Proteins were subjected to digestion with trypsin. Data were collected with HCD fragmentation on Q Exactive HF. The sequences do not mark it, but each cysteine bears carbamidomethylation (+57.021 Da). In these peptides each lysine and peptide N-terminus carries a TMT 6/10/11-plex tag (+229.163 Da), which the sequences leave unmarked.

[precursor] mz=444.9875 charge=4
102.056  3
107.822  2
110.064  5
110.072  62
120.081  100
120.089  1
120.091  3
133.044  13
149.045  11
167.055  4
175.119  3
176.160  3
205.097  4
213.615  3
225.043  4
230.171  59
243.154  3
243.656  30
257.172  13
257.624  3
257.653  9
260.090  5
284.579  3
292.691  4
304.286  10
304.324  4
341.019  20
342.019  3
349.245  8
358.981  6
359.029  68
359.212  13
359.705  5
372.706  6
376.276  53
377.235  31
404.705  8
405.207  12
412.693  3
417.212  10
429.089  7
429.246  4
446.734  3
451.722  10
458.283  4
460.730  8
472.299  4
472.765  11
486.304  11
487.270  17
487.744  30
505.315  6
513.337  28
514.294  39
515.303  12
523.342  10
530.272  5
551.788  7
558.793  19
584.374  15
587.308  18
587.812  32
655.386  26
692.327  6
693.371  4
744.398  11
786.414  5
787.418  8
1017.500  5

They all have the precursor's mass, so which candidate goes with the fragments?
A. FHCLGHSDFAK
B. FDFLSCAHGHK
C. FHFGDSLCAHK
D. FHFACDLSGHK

Chosen: C (FHFGDSLCAHK).

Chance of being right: 0.99
Peak annotations: 110.072 (H immonium), 120.081 (F immonium), 133.044 (C(cam) immonium), 205.097 (int(FG)), 230.171 (cleaved tag), 257.172 (y2++), 257.653 (b2++), 260.090 (int(GDS)), 292.691 (y3++), 349.245 (a1), 372.706 (y4++), 376.276 (y1), 377.235 (b1), 417.212 (b5++), 429.246 (y5++), 451.722 (b6-H2O++), 460.730 (b6++), 472.765 (y6++), 486.304 (a2), 513.337 (y2), 514.294 (b2), 530.272 (y7++), 558.793 (y8++), 584.374 (y3), 692.327 (b10-H2O++), 744.398 (y4)